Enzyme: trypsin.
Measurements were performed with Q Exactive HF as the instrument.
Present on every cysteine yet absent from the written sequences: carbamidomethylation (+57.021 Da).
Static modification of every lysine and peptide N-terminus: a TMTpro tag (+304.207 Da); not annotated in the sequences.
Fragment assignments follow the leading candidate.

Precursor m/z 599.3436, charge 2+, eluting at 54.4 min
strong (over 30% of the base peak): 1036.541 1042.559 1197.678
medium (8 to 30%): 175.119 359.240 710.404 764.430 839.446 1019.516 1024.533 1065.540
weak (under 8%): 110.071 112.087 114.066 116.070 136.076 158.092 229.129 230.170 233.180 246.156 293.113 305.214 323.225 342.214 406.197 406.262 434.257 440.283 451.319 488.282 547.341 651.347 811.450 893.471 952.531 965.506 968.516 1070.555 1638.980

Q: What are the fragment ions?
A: 112.087 -> R-NH3 immonium, 136.076 -> Y immonium, 158.092 -> y1-NH3+, 175.119 -> y1+, 229.129 -> y2-NH3+, 246.156 -> y2+, 305.214 -> tag ion, 342.214 -> y3-NH3+, 359.240 -> y3+, 406.197 -> IYE internal, 406.262 -> a1+, 434.257 -> b1+, 488.282 -> y4+, 547.341 -> b2+, 651.347 -> y5+, 710.404 -> b3+, 764.430 -> y6+, 811.450 -> a4+, 839.446 -> b4+, 952.531 -> b5+, 1197.678 -> precursor+

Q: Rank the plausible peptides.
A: EIYELAR
Match probability: 99%

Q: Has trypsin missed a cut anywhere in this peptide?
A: It has none.

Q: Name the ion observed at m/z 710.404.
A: The ion b3+ gives the peak at m/z 710.404; it corresponds to the first 3 residues (EIY), charge 1+.